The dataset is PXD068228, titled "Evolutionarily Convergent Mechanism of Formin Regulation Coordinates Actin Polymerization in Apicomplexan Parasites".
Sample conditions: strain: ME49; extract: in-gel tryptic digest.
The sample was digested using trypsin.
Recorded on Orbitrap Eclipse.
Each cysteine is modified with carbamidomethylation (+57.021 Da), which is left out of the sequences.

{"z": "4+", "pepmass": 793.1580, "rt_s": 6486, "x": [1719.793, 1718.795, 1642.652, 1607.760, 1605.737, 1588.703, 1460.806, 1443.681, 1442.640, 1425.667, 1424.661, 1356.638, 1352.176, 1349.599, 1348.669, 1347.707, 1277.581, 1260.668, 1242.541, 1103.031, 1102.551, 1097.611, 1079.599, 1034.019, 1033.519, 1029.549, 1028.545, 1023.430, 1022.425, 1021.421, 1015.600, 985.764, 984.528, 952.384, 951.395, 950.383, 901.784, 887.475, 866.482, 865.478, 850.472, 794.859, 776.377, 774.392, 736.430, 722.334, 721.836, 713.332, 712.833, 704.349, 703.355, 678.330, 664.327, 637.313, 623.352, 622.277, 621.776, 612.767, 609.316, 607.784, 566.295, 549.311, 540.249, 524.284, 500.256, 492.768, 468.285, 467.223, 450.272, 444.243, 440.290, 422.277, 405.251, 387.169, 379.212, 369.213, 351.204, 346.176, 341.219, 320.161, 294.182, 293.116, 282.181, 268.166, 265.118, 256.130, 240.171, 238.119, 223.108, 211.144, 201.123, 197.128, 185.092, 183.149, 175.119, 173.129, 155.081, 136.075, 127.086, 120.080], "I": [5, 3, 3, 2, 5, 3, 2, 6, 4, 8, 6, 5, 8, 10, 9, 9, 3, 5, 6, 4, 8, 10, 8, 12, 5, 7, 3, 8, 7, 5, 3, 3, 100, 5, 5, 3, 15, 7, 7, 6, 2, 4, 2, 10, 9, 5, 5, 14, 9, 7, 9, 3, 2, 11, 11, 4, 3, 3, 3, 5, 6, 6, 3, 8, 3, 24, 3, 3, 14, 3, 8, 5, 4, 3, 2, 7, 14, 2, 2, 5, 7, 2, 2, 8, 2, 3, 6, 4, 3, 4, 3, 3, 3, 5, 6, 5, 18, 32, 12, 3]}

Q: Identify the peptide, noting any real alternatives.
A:
1. GPLTVPSMALHPEDTYLSYLPLAHVYER	very strong

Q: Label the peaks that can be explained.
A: {"a2": 127.09, "imm. Y": 136.08, "b2": 155.08, "int. TV-CO": 173.13, "y1": 175.12, "int. PL-CO": 183.15, "int. PS": 185.09, "int. VP": 197.13, "int. TV": 201.12, "int. PL": 211.14, "a3": 240.17, "int. TY": 265.12, "b3": 268.17, "int. PLA": 282.18, "int. YE": 293.12, "a4": 341.22, "b4-H2O": 351.20, "b4": 369.21, "int. PSMA": 387.17, "a5": 440.29, "y7²⁺": 444.24, "b5-H2O": 450.27, "y3": 467.22, "b5": 468.29, "y8²⁺": 492.77, "int. PSMAL": 500.26, "y9²⁺": 549.31, "y4": 566.30, "int. PSMALH": 637.31, "y5": 703.36, "y6": 774.39, "y7": 887.48, "y8": 984.53, "y17²⁺": 1033.52, "y9-H2O": 1079.60, "y9": 1097.61, "y10": 1260.67, "y11": 1347.71, "y12": 1460.81}